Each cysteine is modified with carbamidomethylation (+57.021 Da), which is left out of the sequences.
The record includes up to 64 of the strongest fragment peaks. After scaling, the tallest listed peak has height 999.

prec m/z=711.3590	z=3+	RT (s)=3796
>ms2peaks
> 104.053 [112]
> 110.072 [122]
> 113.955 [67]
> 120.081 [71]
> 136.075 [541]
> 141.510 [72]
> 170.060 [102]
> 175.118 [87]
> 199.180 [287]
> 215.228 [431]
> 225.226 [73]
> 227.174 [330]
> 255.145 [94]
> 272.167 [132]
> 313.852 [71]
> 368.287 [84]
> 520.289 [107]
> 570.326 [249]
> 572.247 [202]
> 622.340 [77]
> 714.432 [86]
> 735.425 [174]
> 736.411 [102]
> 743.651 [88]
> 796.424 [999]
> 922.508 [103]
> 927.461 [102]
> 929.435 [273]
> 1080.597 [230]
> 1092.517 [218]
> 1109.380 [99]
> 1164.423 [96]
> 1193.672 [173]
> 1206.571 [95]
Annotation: M immonium at 104.053 | H immonium at 110.072 | F immonium at 120.081 | Y immonium at 136.075 | y1 at 175.118 | y2-NH3 at 255.145 | y2 at 272.167 | y5 at 570.326 | b5 at 572.247 | y7 at 796.424 | y8 at 927.461 | b8 at 929.435 | b9 at 1092.517
Shortlist:
* AYHAEPFIYLMPEGQLPR [very likely, 90%]
Calculated mass: 2131.0561 Da; Matched intensity: 52%; Cleavages seen: 8 of 17; From protein: N-acetyl-gamma-glutamyl-phosphate reductase (argC, P9WPZ9); Protein positions: 272-289; Taxon: Mycobacterium tuberculosis; Measured neutral mass: 2131.055 Da

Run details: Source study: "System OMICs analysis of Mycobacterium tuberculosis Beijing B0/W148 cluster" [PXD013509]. The sample was prepared from Mycobacterium tuberculosis. Proteins were proteolysed with trypsin. MS instrument: Q Exactive.